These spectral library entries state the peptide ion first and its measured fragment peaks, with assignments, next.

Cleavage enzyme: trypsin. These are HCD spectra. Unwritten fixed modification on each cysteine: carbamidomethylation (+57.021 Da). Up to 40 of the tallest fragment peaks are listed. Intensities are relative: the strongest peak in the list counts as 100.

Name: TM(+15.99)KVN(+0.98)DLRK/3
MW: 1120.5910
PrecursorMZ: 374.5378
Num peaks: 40
110.072 36
120.081 10
129.103 100 y1-H2O
130.087 27 y1-NH3
136.076 5
147.113 57 y1
157.097 5
167.082 12
173.129 10
175.119 42
199.181 16
201.124 11
208.653 27 y3(2+)
211.108 9
212.140 6
214.054 5
214.659 49
226.119 29
228.135 23
244.129 23
253.167 5
261.156 46
262.141 5
272.172 14
287.007 11
288.008 17
288.204 22
339.203 12
357.213 5
358.068 19
403.231 5
409.232 5
416.299 29 y3
437.263 9 y7(2+)
478.780 7
523.274 41
531.326 17 y4
636.361 24
646.352 22 y5
745.423 21 y6
P(correct): 0.99